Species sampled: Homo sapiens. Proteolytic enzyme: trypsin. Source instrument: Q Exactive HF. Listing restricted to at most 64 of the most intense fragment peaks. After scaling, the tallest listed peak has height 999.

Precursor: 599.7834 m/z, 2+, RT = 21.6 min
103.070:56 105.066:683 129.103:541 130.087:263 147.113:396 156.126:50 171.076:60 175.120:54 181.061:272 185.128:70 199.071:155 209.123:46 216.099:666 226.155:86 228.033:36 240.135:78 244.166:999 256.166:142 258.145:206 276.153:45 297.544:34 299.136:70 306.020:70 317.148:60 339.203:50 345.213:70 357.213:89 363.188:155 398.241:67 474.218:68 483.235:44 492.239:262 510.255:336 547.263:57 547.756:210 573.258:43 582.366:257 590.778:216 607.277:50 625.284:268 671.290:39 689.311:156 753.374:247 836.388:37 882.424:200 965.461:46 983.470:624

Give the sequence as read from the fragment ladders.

From precursor m/z 599.7834 and charge 2+, the neutral mass comes to 1197.552 Da.

The y ladder begins at 19.018 (water plus a proton) and is read from the C-terminus:
y1 147.113: +128.095 = K
y2 276.153: +129.040 = E
y3 363.188: +87.035 = S
y4 510.255: +147.067 = F
y5 625.284: +115.029 = D
y6 753.374: +128.090 = K
y7 882.424: +129.050 = E
y8 983.470: +101.046 = T
Going from the last y ion to the whole peptide (MH+): 215.09 = a gap (could be N + T, or Q + S, in either order)

Reading the b ions from the N-terminus, with a proton (1.007) as the start:
b2 216.099: +215.092 = a gap (could be N + T, or Q + S, in either order)
b3 317.148: +101.049 = T
b? 689.311: +372.163 = a mass that would fit W + W
b? 836.388: +147.077 = F
MH+ - H2O - last b ion: 344.16 = a stretch of undetermined residues

Result: [gap 215.092]TEKDFSEK, incomplete where a mass is shown.

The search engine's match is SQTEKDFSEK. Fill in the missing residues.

215.092 = SQ (calculated 215.091)
Calculated mass 1197.551 Da; observed 1197.552 Da.

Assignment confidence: confident
Peaks accounted for: 129.103 (y1-H2O), 130.087 (y1-NH3), 147.113 (y1), 199.071 (b2-NH3), 216.099 (b2), 258.145 (y2-H2O), 276.153 (y2), 299.136 (b3-H2O), 317.148 (b3), 363.188 (y3), 474.218 (internal TEKD), 483.235 (y8-H2O++), 492.239 (y8++), 510.255 (y4), 547.263 (y9-H2O++), 547.756 (y9-NH3++), 590.778 (precursor-H2O++), 607.277 (y5-H2O), 625.284 (y5), 671.290 (b6-H2O), 689.311 (b6), 753.374 (y6), 836.388 (b7), 882.424 (y7), 965.461 (y8-H2O), 983.470 (y8)